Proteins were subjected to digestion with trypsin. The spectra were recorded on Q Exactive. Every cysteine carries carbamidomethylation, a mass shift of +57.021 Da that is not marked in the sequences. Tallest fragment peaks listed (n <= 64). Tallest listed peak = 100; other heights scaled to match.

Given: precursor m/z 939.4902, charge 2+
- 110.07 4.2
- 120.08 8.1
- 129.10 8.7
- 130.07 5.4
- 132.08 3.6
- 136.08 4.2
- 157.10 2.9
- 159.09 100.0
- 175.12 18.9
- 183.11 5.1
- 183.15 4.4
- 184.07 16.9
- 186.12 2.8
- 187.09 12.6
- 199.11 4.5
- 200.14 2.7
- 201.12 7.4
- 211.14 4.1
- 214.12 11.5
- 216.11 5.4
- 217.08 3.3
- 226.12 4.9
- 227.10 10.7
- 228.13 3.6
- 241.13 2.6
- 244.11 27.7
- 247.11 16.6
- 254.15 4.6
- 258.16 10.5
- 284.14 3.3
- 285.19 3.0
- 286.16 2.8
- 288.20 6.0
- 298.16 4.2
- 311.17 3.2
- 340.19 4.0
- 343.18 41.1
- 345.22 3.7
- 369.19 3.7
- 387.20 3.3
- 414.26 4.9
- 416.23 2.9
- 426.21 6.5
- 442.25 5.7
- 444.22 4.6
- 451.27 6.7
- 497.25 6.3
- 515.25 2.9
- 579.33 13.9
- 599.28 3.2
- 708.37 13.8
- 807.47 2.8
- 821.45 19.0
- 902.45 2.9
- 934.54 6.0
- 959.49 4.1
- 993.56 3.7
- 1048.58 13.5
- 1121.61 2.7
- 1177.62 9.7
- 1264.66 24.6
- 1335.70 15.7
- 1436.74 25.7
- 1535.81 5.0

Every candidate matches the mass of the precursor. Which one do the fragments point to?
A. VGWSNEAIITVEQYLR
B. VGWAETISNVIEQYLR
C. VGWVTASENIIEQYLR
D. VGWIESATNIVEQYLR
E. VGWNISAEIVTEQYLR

Candidate C.

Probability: 0.99
What each peak is:
159.09,Imm-W
343.18,b3
244.11,int GW
1436.74,y12
1264.66,y10
821.45,y6
175.12,y1
1335.70,y11
579.33,y4
708.37,y5
1048.58,y8
258.16,int WV-CO
1177.62,y9
129.10,a2
201.12,int VT
451.27,y3
934.54,y7
288.20,y2
442.25,b4
216.11,int GW-CO
183.11,int VT-H2O
1535.81,y13
444.22,int GWVT
136.08,Imm-Y
369.19,int WVT-H2O
228.13,int NI
387.20,int WVT
217.08,int SE
157.10,b2
286.16,int WV
200.14,int NI-CO